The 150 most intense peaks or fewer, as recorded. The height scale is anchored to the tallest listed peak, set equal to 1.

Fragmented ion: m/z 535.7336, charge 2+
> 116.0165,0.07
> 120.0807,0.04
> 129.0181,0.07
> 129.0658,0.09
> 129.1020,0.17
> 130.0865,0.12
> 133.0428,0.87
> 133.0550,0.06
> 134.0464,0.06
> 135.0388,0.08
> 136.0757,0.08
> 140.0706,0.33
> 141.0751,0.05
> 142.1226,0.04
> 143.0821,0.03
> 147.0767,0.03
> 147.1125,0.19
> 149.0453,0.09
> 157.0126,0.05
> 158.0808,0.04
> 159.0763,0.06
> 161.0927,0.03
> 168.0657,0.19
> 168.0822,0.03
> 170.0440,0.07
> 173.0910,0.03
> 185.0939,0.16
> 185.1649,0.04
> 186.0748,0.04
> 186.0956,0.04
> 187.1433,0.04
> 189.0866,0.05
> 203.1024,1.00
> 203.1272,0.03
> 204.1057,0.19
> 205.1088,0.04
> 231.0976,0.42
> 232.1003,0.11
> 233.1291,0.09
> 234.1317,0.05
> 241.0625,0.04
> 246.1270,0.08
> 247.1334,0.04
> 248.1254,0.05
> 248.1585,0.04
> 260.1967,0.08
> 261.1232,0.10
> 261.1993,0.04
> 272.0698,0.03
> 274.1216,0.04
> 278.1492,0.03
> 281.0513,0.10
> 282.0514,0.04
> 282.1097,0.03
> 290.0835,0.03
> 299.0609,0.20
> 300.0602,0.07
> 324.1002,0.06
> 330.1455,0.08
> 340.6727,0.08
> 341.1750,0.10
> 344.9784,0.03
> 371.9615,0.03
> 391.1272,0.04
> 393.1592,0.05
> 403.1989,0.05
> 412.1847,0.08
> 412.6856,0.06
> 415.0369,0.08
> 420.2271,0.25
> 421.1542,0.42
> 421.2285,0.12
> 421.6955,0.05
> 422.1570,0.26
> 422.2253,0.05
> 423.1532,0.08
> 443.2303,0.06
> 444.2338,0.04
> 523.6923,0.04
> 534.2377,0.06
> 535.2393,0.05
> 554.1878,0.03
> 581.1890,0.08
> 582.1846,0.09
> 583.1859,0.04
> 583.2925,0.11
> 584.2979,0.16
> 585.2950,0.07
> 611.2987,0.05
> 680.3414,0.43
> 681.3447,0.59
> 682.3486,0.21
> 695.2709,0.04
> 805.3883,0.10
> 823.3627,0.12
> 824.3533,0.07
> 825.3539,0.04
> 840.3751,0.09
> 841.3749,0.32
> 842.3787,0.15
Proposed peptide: TEC(+57.02)PYC(+57.02)IK (prob. 99%)
Precursor error: -4.3 ppm
Share of listed intensity explained: 44%
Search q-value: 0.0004
Neutral mass: 1069.453 Da
Marked peaks: y1-H2O at 129.1020, y1-NH3 at 130.0865, imm. C(cam) at 133.0428, imm. C(cam) iso1 at 134.0464, imm. Y at 136.0757, y1 at 147.1125, a2 at 203.1024, a2 iso1 at 204.1057, a2 iso2 at 205.1088, b2 at 231.0976, b2 iso1 at 232.1003, y2 at 260.1967, y5 2+ at 340.6727, b3 at 391.1272, y3-NH3 at 403.1989, y3 at 420.2271, internal-C(+57.02)PY at 421.1542, y3 iso1 at 421.2285, internal-PYC(+57.02)I at 534.2377, y4 at 583.2925, y5 at 680.3414, y6 at 840.3751

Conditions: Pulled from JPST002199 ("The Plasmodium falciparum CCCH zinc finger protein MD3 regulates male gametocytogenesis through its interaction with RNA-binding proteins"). Sample conditions: organism: Plasmodium falciparum. enzyme=trypsin. Spectra were acquired by HCD fragmentation.